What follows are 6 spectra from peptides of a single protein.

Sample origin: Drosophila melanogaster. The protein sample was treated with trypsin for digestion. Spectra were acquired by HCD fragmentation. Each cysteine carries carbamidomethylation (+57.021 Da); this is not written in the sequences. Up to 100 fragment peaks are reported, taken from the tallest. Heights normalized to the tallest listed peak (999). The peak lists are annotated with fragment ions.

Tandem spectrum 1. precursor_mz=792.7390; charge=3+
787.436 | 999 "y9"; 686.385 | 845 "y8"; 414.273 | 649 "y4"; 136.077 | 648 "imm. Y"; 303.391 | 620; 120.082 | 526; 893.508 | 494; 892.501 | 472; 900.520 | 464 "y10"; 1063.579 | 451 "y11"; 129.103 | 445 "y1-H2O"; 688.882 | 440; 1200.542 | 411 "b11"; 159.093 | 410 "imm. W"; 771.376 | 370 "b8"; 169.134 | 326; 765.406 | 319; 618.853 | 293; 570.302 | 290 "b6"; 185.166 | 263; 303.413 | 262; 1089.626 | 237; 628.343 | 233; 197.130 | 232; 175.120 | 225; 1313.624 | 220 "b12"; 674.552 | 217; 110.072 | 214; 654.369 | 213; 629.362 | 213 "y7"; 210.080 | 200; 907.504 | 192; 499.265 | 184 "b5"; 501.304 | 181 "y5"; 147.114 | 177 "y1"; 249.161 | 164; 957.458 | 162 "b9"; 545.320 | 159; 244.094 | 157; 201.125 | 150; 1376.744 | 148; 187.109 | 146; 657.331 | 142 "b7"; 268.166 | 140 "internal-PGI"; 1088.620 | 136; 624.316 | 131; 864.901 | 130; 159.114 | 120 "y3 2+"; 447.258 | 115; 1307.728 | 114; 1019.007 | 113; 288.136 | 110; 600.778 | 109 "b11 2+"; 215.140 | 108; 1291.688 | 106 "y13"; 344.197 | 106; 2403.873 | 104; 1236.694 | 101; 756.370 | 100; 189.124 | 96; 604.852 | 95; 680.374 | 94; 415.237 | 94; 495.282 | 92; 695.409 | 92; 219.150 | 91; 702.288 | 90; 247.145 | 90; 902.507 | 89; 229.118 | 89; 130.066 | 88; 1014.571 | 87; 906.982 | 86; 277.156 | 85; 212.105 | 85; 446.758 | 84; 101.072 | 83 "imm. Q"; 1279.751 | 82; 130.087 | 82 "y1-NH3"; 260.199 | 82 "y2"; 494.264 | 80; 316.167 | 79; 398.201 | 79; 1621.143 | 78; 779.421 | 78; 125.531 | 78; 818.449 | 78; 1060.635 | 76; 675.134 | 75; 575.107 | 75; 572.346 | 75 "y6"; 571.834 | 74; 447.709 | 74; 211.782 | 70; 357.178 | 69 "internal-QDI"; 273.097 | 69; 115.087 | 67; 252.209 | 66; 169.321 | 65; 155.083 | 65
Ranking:
1. RDGGIASNWQDIYLTGGASPGIK [99%]

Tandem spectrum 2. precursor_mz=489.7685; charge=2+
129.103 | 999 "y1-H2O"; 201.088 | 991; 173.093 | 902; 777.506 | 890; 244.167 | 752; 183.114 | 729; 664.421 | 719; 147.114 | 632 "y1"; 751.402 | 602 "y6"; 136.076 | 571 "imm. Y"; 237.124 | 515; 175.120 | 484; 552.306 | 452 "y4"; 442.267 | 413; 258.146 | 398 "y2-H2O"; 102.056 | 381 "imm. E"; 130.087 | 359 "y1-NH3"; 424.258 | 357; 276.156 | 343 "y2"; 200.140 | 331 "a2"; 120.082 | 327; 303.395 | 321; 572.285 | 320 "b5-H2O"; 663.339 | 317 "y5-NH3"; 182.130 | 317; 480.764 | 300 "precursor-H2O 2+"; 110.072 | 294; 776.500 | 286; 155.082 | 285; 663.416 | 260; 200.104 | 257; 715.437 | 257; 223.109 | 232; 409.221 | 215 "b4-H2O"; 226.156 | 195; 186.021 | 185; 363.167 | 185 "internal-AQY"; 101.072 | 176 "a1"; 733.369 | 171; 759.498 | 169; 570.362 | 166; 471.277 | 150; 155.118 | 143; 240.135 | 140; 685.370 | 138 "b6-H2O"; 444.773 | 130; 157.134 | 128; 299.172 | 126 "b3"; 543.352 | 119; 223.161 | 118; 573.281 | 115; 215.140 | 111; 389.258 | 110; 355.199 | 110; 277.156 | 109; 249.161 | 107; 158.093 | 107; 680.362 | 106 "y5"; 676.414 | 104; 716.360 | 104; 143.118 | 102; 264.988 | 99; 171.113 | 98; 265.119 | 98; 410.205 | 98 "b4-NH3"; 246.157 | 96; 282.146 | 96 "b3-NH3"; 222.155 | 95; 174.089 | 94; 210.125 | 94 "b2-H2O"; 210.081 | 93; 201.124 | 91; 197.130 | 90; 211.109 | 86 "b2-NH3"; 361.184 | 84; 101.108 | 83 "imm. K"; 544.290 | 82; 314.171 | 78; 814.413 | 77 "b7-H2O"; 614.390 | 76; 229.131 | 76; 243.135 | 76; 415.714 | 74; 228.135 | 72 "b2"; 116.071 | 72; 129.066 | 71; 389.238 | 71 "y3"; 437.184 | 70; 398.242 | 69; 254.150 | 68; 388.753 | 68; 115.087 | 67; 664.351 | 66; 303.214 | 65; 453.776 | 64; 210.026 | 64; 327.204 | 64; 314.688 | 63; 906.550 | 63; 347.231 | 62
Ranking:
1. QVAQYIEK [99%]
Probably mixed in: TYTAPVVTK, 2+, precursor 490.28. Ions: b2 265.119 | y3 347.231 | y5 543.352 | y6 614.390 | y7 715.437

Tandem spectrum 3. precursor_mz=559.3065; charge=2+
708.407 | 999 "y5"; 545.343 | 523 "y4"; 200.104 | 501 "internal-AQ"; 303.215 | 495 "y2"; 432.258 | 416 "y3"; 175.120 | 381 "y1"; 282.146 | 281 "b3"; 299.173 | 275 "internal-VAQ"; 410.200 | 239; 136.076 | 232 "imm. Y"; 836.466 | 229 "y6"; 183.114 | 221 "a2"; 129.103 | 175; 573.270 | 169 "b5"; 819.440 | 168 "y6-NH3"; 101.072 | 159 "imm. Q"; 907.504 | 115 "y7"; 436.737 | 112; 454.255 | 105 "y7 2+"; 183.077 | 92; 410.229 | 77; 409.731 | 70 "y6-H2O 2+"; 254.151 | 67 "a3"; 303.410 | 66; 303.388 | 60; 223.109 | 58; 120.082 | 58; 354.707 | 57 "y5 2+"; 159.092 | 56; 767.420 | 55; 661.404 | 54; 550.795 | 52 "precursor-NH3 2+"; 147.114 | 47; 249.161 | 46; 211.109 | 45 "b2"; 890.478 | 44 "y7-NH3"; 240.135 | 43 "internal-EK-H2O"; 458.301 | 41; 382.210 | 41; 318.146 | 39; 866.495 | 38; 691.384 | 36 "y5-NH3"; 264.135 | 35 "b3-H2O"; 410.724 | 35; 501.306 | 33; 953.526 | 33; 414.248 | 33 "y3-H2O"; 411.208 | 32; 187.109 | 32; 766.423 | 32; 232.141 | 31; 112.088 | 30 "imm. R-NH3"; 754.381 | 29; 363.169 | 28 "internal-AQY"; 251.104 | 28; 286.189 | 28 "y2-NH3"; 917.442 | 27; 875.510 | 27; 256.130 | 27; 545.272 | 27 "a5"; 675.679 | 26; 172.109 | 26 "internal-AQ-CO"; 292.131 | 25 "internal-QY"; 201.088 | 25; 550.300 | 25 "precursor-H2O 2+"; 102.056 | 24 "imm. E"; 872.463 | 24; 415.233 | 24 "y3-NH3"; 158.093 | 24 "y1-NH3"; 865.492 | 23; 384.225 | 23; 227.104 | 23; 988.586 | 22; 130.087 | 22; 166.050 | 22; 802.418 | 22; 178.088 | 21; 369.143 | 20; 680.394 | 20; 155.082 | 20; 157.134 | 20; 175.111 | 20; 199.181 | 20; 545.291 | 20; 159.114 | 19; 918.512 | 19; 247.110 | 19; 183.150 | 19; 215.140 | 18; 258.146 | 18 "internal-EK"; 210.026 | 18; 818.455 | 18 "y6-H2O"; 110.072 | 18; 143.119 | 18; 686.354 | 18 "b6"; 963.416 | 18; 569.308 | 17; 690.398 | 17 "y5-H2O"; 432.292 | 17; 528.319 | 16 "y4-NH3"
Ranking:
1. [-17.0265]-QVAQYIEKR [99%]

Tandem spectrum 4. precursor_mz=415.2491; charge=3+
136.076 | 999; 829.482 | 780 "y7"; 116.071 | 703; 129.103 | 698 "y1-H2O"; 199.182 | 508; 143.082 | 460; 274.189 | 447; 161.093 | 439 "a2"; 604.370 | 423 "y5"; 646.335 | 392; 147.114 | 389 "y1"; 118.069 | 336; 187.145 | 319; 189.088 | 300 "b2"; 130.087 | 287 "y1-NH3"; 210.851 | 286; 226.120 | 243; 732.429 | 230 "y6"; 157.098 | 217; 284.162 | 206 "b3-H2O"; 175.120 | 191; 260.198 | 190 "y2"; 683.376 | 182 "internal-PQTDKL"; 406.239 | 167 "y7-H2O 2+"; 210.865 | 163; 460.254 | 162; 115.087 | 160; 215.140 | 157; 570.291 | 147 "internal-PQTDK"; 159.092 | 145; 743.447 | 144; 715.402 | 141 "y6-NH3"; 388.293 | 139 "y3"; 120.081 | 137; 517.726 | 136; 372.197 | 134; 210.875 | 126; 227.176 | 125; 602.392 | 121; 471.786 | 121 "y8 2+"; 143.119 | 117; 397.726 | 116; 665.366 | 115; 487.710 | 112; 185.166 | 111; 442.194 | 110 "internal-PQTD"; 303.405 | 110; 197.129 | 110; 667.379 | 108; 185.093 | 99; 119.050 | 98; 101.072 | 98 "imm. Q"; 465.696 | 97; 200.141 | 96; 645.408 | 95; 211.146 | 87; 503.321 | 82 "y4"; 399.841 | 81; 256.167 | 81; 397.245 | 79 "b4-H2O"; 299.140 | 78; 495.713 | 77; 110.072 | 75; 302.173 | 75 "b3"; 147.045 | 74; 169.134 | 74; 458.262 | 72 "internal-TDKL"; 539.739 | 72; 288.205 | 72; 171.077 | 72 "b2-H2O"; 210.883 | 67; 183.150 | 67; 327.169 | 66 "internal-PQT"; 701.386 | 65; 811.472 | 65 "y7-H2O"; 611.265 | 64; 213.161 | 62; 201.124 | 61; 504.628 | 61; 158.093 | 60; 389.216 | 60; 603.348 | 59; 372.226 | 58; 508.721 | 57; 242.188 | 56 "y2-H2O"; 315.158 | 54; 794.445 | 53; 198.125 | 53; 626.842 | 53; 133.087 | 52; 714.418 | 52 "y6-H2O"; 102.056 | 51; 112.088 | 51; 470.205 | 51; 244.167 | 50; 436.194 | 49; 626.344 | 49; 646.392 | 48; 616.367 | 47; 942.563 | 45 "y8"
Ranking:
1. STILPQTDKLK [99%]

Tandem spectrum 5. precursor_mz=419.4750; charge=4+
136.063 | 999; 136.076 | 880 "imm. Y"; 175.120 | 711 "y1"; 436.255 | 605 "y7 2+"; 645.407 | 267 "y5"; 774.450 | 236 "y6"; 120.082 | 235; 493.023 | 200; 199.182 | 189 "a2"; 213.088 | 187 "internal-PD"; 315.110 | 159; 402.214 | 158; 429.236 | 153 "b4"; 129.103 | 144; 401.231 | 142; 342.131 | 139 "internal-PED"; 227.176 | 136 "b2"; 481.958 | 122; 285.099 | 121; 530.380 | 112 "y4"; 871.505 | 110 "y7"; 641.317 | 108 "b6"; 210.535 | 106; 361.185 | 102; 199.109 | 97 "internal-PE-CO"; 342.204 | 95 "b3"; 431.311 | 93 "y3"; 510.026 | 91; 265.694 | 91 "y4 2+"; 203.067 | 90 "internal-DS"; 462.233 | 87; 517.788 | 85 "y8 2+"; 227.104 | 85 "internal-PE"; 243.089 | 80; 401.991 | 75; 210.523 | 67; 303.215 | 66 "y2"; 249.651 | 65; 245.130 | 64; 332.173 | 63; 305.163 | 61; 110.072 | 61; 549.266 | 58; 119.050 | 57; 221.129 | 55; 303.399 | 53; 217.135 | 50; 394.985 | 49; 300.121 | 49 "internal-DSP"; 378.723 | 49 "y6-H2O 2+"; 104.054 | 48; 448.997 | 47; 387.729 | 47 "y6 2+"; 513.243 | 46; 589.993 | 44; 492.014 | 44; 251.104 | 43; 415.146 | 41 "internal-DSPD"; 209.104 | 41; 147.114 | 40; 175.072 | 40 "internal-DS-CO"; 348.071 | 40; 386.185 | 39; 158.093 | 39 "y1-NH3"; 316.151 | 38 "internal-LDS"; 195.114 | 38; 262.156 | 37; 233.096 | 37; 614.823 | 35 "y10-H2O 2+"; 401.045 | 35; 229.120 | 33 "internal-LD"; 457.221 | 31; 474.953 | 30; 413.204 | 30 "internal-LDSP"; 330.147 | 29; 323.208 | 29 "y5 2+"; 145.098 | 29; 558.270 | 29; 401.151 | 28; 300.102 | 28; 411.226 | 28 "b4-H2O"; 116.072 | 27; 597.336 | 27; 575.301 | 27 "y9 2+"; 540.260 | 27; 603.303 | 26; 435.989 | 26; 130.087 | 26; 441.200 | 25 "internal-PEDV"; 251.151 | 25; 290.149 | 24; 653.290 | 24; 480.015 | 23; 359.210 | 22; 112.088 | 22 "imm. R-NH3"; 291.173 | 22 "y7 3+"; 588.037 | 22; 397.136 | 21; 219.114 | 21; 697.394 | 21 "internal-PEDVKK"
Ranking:
1. LLDSPDYPEDVKKR [99%]

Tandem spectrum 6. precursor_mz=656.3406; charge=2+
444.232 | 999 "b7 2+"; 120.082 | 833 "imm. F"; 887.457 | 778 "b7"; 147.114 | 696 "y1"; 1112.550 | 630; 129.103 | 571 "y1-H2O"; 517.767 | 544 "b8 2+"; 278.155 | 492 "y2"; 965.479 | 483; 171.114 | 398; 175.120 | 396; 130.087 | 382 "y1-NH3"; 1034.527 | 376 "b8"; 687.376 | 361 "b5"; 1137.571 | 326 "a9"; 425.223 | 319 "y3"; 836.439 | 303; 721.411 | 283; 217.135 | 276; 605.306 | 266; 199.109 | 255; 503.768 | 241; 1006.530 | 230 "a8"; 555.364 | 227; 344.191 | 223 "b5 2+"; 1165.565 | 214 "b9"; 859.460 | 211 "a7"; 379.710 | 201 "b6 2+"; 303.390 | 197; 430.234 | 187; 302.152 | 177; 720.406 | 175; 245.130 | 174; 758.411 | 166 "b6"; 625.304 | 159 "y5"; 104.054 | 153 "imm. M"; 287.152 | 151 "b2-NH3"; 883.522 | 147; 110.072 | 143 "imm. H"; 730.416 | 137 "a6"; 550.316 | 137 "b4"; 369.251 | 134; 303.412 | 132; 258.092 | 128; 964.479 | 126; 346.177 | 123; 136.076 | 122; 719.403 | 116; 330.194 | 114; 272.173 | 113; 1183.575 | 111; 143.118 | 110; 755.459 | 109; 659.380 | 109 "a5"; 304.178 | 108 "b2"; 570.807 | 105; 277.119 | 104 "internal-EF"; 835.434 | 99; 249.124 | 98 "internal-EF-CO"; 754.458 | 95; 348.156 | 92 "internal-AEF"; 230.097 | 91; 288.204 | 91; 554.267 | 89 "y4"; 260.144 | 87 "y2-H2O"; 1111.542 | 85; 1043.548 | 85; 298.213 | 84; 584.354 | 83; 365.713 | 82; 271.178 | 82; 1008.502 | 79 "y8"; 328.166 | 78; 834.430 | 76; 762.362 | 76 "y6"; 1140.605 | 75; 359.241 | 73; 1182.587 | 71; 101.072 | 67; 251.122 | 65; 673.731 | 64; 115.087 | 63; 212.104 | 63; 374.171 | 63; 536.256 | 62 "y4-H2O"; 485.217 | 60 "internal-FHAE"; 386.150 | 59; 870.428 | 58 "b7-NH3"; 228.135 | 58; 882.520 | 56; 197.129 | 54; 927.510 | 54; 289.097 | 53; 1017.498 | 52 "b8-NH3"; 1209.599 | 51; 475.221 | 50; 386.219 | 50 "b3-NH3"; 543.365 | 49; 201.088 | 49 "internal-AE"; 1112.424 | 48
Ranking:
1. FRVFHAEFMK [99%]

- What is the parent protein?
  alanine transaminase (Alat, Q9VYD9).

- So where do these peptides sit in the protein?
  LLDSPDYPEDVKKR (174-187), QVAQYIEK (215-222), QVAQYIEKR (215-223), RDGGIASNWQDIYLTGGASPGIK (223-245), STILPQTDKLK (547-557), FRVFHAEFMK (563-572).

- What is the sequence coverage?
  11% of the protein: 66 of 575 residues.